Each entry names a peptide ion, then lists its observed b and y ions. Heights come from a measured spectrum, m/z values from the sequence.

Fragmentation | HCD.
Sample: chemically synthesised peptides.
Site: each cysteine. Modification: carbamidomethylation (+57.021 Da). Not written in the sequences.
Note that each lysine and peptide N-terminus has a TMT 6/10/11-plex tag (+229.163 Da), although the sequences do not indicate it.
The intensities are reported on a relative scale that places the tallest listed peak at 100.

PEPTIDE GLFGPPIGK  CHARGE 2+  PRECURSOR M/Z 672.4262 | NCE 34
287.192	41	b1
322.221	3	y4++
370.747	27	y5++
376.276	23	y1
400.276	100	b2
433.297	58	y2
546.381	6	y3
547.344	82	b3
604.366	88	b4
643.434	32	y4
701.418	9	b5
740.487	72	y5
797.508	57	y6
911.555	12	b7
944.577	29	y7
968.577	4	b8
1057.661	4	y8

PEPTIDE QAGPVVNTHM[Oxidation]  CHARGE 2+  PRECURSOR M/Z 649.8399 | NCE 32
166.053	12	y1
303.112	60	y2
358.229	27	b1
404.160	21	y3
407.200	2	y7++
429.266	22	b2
486.287	26	b3
518.203	16	y4
567.317	47	b9++
583.340	4	b4
682.409	100	b5
781.477	87	b6
813.392	3	y7
870.414	4	y8
895.520	83	b7
941.451	5	y9
996.568	100	b8
1133.626	3	b9

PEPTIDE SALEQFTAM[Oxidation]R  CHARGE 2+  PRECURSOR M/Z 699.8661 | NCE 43
175.119	83	y1
317.202	50	b1
385.187	2	y6++
388.239	77	b2
501.323	83	b3
630.366	100	b4
758.425	72	b5
905.493	18	b6
1006.541	9	b7
1077.578	4	b8

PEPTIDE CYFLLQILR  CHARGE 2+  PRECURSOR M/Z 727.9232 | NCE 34
175.119	100	y1
288.203	12	y2
390.201	67	b1
401.287	5	y3
529.346	12	y4
553.264	29	b2
642.430	15	y5
700.333	39	b3
755.514	18	y6
813.417	81	b4
902.582	27	y7
926.501	53	b5
1054.559	52	b6
1065.646	45	y8
1167.643	25	b7
1280.727	10	b8

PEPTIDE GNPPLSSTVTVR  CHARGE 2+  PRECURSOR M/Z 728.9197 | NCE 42
175.119	94	y1
274.187	7	y2
287.192	45	b1
375.235	7	y3
401.235	100	b2
474.303	5	y4
498.287	20	b3
528.806	11	y10++
708.424	12	b5
749.415	17	y7
795.456	10	b6
862.499	8	y8
882.488	10	b7
959.552	17	y9
983.536	6	b8
1056.605	35	y10
1170.648	6	y11

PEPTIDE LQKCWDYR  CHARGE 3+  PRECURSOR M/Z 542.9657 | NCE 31
175.119	3	y1
338.182	59	y2
343.254	1	b1
414.789	1	b3++
494.804	2	b4++
587.844	2	b5++
642.821	2	y7++
645.357	100	b6++
726.889	3	b7++

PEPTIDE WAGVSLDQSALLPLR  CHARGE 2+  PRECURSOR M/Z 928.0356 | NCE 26
175.119	18	y1
385.256	43	y3
416.250	51	b1
487.287	41	b2
498.340	16	y4
544.308	10	b3
611.424	5	y5
643.377	37	b4
730.409	11	b5
769.493	6	y7
897.552	100	y8
958.520	94	b7
1012.579	12	y9
1125.663	6	y10
1212.695	37	y11
1244.647	9	b10
1311.763	12	y12
1357.731	19	b11
1368.785	39	y13
1439.822	52	y14
1470.815	41	b12

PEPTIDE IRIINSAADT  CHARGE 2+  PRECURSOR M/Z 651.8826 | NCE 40
120.066	36	y1
235.092	31	y2
306.130	1	y3
343.254	10	b1
420.287	30	b5++
463.803	98	b6++
499.321	89	b7++
534.840	39	b8++
592.353	100	b9++
612.439	4	b3
725.523	7	b4
839.566	12	b5
926.598	17	b6
960.511	2	y9
997.636	15	b7
1068.673	5	b8
1183.700	6	b9

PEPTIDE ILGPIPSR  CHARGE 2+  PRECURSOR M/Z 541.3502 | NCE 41
175.119	63	y1
262.151	3	y2
343.254	77	b1
359.204	35	y3
456.338	36	b2
472.288	2	y4
513.360	100	b3
569.341	14	y5
610.413	11	b4
626.362	38	y6
723.497	34	b5
739.446	56	y7

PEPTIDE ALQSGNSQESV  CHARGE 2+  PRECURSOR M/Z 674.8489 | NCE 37
118.086	21	y1
205.118	43	y2
301.207	24	b1
334.161	3	y3
414.291	50	b2
542.350	100	b3
629.382	47	b4
686.403	56	b5
800.446	79	b6
887.478	35	b7
1015.537	24	b8
1144.580	11	b9

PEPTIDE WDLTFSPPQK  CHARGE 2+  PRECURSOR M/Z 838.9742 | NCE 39
376.276	32	y1
416.250	13	b1
504.334	8	y2
531.276	67	b2
601.387	31	y3
644.361	20	b3
698.440	100	y4
745.408	27	b4
785.472	23	y5
892.477	18	b5
932.540	9	y6
979.509	29	b6
1033.588	7	y7
1076.561	2	b7
1146.672	5	y8
1261.699	4	y9

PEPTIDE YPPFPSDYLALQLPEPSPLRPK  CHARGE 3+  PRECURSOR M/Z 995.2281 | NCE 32
376.276	10	y1
393.234	50	b1
473.328	10	y2
490.286	5	b2
512.329	35	y7++
625.377	50	y9++
681.919	15	y10++
734.407	45	b4
745.948	10	y11++
802.490	10	y12++
838.009	5	y13++
976.083	15	y15++
1023.651	25	y7
1033.519	20	b7
1125.638	15	y18++
1196.583	15	b8
1247.699	10	y20++
1249.747	100	y9
1296.225	70	y21++
1309.667	10	b9
1362.831	15	y10
1380.704	15	b10
1490.889	10	y11
1493.788	5	b11
1621.846	5	b12